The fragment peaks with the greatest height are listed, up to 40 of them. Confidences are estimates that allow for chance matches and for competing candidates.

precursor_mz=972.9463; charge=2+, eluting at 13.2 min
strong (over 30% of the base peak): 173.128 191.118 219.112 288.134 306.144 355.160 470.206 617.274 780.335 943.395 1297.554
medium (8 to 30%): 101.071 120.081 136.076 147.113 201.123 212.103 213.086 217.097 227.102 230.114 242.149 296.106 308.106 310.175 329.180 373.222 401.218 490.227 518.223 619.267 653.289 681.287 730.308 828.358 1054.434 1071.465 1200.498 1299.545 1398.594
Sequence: AFSIQTPEQYYFC[Carbamidomethyl]YK (very high)
Chemical formula: C92H125N19O26S
Monoisotopic mass: 1943.8764 Da
Measured neutral mass: 1943.878 Da
What each peak is:
imm(Q)	101.07
imm(F)	120.08
imm(Y)	136.08
y1	147.11
internal SI-CO	173.13
a2	191.12
internal SI	201.12
internal QT-H2O	212.10
b2	219.11
internal PE	227.10
internal QT	230.11
internal IQ	242.15
b3-H2O	288.13
b3	306.14
internal FC[Carbamidomethyl]	308.11
y2	310.18
internal SIQ	329.18
internal PEQ	355.16
b4-H2O	401.22
y3	470.21
internal PEQY	518.22
y4	617.27
internal PEQYY	681.29
y5	780.34
internal PEQYYF	828.36
y6	943.40
y7-NH3	1054.43
y7	1071.47
y8	1200.50
y9	1297.55
y10	1398.59

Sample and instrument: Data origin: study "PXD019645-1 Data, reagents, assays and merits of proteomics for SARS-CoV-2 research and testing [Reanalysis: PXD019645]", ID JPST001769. Proteolytic enzyme: trypsin. Instrument: Orbitrap Fusion Lumos.